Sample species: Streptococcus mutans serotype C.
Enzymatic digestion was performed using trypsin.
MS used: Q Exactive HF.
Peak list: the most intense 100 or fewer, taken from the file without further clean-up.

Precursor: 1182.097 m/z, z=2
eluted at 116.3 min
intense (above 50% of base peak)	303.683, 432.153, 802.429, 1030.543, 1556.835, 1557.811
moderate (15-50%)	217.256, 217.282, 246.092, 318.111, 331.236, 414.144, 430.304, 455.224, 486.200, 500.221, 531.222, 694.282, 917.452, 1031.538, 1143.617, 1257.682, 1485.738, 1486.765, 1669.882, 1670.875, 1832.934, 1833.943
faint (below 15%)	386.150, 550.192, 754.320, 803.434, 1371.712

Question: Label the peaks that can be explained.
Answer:
331.236 → y3 +AIK
430.304 → y4 +V
802.429 → y7 +NEE
917.452 → y8 +D
1030.543 → y9 +L
1143.617 → y10 +I
1371.712 → y12 +DL
1556.835 → y14 +AN
1669.882 → y15 +L
1832.934 → y16 +Y
246.092 → b3 +GGM
432.153 → b5 +AD
531.222 → b6 +V
694.282 → b7 +Y
414.144 → b5-H2O
318.111 → int. MAD
803.434 → y7 isotope
1031.538 → y9 isotope
1670.875 → y15 isotope
1833.943 → y16 isotope

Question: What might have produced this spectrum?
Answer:
1. GGMADVYLANDLILDNEEVAIK [99%]

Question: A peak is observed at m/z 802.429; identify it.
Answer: The ion at m/z 802.429 is y7, corresponding to the last 7 residues (NEEVAIK), charge 1+.

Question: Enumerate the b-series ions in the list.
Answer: b3, b5, b6 and b7.